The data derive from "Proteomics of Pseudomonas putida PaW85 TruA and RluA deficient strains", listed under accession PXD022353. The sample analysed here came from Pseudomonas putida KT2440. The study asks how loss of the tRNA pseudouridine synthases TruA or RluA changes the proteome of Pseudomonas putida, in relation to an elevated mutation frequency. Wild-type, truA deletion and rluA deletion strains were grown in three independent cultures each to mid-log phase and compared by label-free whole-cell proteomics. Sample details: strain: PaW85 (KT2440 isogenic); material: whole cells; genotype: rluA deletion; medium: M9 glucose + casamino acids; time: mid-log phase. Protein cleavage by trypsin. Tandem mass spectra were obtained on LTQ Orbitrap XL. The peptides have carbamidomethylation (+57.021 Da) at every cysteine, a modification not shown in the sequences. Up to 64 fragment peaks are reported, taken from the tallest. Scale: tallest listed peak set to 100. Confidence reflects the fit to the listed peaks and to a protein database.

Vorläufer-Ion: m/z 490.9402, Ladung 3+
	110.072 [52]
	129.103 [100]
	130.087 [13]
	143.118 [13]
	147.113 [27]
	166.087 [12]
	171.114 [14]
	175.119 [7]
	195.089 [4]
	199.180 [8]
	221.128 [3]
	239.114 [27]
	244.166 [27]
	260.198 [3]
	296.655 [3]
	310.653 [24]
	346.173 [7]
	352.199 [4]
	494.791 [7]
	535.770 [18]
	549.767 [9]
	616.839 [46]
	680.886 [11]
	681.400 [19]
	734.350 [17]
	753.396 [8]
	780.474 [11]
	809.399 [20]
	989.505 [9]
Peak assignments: y1 = 147.11 | y2 = 260.20 | y6 = 681.40 | y7 = 780.47 | y9²⁺ = 494.79 | b2 = 239.11 | b3 = 352.20 | b5²⁺ = 310.65 | b6²⁺ = 346.17 | b10²⁺ = 549.77 | y1-H2O = 129.10 | y1-NH3 = 130.09 | internal-AV-CO = 143.12 | internal-AV = 171.11 | Imm-H = 110.07
Top hit: THLMHAVGNHLLK
Est. probability: 0.99
Chemical formula: C65H107N21O16S | Error: +4.2 ppm | Share of listed intensity explained: 63% | Bonds covered: 9 of 12 | Source protein: Chromosomal replication initiator protein DnaA (dnaA, P0A116) | Species: Pseudomonas putida | Observed mass: 1469.799 Da